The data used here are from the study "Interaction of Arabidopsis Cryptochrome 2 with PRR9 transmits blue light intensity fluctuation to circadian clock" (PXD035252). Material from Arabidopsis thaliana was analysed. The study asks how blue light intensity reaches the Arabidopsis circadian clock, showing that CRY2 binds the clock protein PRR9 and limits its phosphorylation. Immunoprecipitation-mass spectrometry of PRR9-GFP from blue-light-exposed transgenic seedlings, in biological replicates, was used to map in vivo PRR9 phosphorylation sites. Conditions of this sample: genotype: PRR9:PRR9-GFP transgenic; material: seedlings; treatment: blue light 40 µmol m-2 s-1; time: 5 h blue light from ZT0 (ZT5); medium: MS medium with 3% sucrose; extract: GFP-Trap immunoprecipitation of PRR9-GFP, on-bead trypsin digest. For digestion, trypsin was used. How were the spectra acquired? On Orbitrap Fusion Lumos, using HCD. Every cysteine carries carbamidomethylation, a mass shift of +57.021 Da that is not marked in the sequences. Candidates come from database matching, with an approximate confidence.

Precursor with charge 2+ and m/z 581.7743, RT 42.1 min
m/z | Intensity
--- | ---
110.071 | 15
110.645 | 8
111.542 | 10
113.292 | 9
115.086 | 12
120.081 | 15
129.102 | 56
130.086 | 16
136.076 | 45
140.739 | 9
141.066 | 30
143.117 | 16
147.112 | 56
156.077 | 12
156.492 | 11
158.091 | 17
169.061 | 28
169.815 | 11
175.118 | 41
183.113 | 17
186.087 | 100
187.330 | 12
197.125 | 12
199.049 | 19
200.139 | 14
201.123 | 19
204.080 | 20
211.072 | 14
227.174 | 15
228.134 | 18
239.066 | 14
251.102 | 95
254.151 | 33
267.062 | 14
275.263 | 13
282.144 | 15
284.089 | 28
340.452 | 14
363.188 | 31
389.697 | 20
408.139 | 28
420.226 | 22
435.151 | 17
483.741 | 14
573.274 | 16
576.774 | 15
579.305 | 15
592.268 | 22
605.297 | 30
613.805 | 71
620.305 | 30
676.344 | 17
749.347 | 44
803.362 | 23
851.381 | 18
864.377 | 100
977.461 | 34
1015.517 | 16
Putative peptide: ANIDEAECLK (0.99)
Modifications: only the fixed ones; Chemical formula: C47H79N13O19S; Error: +0.4 ppm; Intensity explained: 35%; Cleavages seen: 6 of 9; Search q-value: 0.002; Observed mass: 1161.534 Da
Identified fragments:
m/z 864.377: y(7)
m/z 186.087: b(2)
m/z 129.102: y(1)-H2O
m/z 147.112: y(1)
m/z 749.347: y(6)
m/z 977.461: y(8)
m/z 620.305: y(5)
m/z 169.061: b(2)-NH3
m/z 420.226: y(3)
m/z 158.091: a(2)
m/z 130.086: y(1)-NH3
m/z 282.144: b(3)-NH3